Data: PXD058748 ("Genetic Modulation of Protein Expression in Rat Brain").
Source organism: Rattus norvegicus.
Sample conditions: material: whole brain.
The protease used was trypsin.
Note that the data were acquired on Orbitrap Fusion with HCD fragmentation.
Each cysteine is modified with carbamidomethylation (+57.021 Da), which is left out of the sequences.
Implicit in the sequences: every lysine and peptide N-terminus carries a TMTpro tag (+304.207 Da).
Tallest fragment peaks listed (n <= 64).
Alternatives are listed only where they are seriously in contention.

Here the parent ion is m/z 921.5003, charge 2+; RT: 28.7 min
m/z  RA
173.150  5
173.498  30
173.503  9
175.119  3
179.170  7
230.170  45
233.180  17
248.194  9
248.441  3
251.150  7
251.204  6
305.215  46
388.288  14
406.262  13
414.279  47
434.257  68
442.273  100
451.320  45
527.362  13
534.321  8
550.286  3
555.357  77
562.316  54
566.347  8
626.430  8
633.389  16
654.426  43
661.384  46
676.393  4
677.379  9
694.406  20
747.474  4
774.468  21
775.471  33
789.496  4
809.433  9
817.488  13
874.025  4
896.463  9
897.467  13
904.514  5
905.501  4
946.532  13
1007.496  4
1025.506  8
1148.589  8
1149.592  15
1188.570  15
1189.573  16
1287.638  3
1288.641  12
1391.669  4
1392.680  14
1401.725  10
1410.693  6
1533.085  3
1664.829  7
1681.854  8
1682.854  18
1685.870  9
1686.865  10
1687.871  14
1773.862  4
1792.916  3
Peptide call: HLVYESDQDK - 0.99
Modifications: only the fixed ones | Molecular formula: C69[13C]14H130N16[15N]4O26 | Matched intensity: 48% | Backbone bonds with an ion: 9 of 9 | Protein match: Calumenin (Calu, O35783) | Species: Rattus norvegicus
What each peak is: cleaved tag (305.22), a1 (414.28), b1 (442.27), y1 (451.32), a2 (527.36), b2 (555.36), y2 (566.35), a3 (626.43), b3 (654.43), y3-18 (676.39), y3-17 (677.38), y3 (694.41), a4 (789.50), y4 (809.43), b4 (817.49), y5 (896.46), b5 (946.53), y6-18 (1007.50), y6 (1025.51), b7 (1148.59), y7 (1188.57), y7 M+1 (1189.57), y8 (1287.64), b9 (1391.67)